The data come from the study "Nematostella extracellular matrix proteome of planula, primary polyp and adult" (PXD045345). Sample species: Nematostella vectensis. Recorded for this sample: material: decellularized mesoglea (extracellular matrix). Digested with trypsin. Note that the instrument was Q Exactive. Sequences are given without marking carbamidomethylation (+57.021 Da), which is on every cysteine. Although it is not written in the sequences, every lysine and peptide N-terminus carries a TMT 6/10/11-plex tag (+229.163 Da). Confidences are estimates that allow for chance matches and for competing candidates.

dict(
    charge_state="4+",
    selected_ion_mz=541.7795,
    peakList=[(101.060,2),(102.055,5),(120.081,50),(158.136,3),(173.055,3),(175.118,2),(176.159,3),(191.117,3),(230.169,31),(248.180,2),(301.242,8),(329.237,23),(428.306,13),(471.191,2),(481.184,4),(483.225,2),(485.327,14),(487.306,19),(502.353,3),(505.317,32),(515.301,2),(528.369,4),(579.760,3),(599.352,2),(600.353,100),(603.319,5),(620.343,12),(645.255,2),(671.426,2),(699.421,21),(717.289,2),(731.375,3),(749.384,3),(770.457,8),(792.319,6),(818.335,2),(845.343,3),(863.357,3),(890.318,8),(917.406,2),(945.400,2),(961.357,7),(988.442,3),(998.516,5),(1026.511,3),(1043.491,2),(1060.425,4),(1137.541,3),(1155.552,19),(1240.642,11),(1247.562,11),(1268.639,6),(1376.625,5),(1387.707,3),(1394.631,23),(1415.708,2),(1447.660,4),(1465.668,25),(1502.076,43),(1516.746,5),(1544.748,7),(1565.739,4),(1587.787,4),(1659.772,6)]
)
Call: VVGDVAFAEIFEDEK with a potassium ion in place of a proton (+37.956 Da); the site is not settled [highly likely, 90%]
Neutral mass: 2163.089 Da
Fragment annotation: imm. E 102.055, imm. F 120.081, GD internal 173.055, whole tag 230.169, a1 301.242, b1 329.237, b2 428.306, b3 485.327, y2-H2O 487.306, y2 505.317, y7-H2O^2 579.760, b4 600.353, y3-NH3 603.319, y3 620.343, a5 671.426, b5 699.421, y4-H2O 731.375, y4 749.384, b6 770.457, b9-H2O 1137.541, b9 1155.552, a10 1240.642, y8 1247.562, b10 1268.639, y9-H2O 1376.625, a11 1387.707, y9 1394.631, b11 1415.708, y10-H2O 1447.660, y10 1465.668, b12 1544.748, b13 1659.772